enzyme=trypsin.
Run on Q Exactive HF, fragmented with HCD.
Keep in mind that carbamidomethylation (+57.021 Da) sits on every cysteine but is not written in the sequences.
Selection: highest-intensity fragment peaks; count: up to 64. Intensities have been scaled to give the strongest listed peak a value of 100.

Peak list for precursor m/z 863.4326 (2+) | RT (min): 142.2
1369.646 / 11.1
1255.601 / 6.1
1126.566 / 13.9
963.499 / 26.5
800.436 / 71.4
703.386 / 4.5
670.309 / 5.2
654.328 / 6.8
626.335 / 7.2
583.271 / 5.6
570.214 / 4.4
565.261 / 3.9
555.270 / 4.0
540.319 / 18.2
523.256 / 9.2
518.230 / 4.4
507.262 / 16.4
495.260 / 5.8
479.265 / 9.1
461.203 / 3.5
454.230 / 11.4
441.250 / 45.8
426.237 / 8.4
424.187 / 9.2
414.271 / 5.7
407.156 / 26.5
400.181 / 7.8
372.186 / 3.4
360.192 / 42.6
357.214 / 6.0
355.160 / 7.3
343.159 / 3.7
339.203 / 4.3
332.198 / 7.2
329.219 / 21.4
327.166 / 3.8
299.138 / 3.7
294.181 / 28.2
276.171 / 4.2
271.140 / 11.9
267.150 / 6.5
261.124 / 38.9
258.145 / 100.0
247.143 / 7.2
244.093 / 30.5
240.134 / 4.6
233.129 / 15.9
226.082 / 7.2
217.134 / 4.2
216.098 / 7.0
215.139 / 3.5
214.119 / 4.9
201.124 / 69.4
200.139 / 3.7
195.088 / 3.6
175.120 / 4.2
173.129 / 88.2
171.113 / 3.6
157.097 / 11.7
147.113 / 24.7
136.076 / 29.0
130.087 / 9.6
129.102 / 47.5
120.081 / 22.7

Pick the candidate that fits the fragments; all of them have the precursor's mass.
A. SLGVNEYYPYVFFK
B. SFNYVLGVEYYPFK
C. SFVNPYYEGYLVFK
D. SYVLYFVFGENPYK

A = SLGVNEYYPYVFFK.

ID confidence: confident
Peak labels: immonium F = 120.08, y1-H2O = 129.10, y1-NH3 = 130.09, immonium Y = 136.08, y1 = 147.11, int(GV) = 157.10, int(LG) = 171.11, a2 = 173.13, b2 = 201.12, int(VN) = 214.12, int(NE-CO) = 216.10, int(NE-H2O) = 226.08, int(YP-CO) = 233.13, b3-H2O = 240.13, int(NE) = 244.09, int(VF) = 247.14, b3 = 258.15, int(YP) = 261.12, int(GVN) = 271.14, y2-H2O = 276.17, y2 = 294.18, a4 = 329.22, b4-H2O = 339.20, int(VNE) = 343.16, b4 = 357.21, int(PYV) = 360.19, int(GVNE) = 400.18, int(NEY) = 407.16, int(YYP) = 424.19, y3 = 441.25, b5-NH3 = 454.23, int(PYVF) = 507.26, int(YPYV) = 523.26, y4 = 540.32, y8-NH3²⁺ = 555.27, b6-NH3 = 583.27, int(PYVFF) = 654.33, y5 = 703.39, y6 = 800.44, y7 = 963.50, y8 = 1126.57, y9 = 1255.60, y10 = 1369.65